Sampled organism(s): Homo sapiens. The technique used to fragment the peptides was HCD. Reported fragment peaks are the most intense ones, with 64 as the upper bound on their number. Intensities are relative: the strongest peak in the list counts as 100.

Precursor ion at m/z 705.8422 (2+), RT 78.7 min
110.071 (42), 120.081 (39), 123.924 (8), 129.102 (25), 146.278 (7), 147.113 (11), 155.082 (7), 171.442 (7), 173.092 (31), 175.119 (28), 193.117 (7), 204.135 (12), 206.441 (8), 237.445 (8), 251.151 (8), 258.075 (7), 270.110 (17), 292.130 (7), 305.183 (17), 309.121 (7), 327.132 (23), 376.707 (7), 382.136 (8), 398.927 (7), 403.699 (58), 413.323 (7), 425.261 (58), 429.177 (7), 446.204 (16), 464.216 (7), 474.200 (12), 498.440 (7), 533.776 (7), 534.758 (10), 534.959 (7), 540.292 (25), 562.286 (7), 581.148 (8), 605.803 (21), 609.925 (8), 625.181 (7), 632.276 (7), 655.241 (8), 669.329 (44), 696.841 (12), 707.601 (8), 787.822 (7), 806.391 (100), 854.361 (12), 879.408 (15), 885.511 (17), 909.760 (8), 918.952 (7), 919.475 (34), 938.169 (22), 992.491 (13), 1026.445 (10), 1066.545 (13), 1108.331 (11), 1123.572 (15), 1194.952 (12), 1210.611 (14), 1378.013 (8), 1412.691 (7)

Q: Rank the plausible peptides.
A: EASGFIHEDHLR
How sure: 99%

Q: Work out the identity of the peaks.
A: H immonium at 110.071, F immonium at 120.081, a2 at 173.092, y1 at 175.119, internal IH at 251.151, b3-H2O at 270.110, internal SGF at 292.130, b4-H2O at 327.132, internal HED at 382.136, y6²⁺ at 403.699, y3 at 425.261, b5-H2O at 474.200, y8²⁺ at 533.776, y4 at 540.292, y9²⁺ at 562.286, y10²⁺ at 605.803, y5 at 669.329, parent-H2O²⁺ at 696.841, y6 at 806.391, y7 at 919.475, y8 at 1066.545, y9 at 1123.572

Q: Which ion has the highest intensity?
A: The ion y6 accounts for m/z 806.391: the last 6 residues (HEDHLR), charge 1+.